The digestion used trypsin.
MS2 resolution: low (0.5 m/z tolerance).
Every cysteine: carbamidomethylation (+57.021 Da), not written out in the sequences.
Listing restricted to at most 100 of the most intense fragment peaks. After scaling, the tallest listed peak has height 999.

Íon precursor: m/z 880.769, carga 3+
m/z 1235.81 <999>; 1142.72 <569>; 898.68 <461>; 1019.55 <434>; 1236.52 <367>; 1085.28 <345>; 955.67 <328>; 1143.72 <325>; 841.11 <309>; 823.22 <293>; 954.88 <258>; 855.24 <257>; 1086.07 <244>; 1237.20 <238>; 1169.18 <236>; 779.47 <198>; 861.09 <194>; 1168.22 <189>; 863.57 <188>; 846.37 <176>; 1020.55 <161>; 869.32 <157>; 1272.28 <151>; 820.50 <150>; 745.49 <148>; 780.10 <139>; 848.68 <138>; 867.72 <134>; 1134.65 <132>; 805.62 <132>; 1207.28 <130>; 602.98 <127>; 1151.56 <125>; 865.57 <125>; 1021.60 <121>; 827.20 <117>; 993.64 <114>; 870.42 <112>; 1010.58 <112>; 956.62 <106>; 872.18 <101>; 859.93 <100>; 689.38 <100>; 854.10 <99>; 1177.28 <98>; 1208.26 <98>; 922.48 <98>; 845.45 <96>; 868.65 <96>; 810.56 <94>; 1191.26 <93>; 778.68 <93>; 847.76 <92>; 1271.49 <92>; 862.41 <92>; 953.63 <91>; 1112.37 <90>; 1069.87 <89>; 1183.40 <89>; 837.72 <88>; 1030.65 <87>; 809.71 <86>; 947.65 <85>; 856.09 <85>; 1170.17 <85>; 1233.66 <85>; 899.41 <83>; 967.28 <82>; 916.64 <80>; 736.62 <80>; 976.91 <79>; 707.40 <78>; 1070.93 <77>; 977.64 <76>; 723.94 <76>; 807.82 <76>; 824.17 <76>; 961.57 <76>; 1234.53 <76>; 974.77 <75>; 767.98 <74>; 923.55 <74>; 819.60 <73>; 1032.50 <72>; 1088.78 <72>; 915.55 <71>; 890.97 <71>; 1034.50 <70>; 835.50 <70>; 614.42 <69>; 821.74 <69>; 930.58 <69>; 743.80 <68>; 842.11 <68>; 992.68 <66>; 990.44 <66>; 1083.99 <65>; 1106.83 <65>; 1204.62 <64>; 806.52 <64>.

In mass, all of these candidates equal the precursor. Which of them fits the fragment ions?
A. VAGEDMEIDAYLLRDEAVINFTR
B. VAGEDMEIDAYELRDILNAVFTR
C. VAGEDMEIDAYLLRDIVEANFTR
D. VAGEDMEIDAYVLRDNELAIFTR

The answer is B. Matched b and y ions per candidate: 17 for A, 20 for B, 16 for C and 16 for D.

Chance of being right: 99%
Matched peaks:
707.40 y6+
820.50 y7+
1204.62 y10+
805.62 y13++
841.11 y14++
898.68 y15++
1019.55 y17++
1085.28 y18++
1142.72 y19++
1207.28 y20++
1235.81 y21++
1183.40 b21++
1233.66 b22++
689.38 y6-H2O+
915.55 y8-H2O+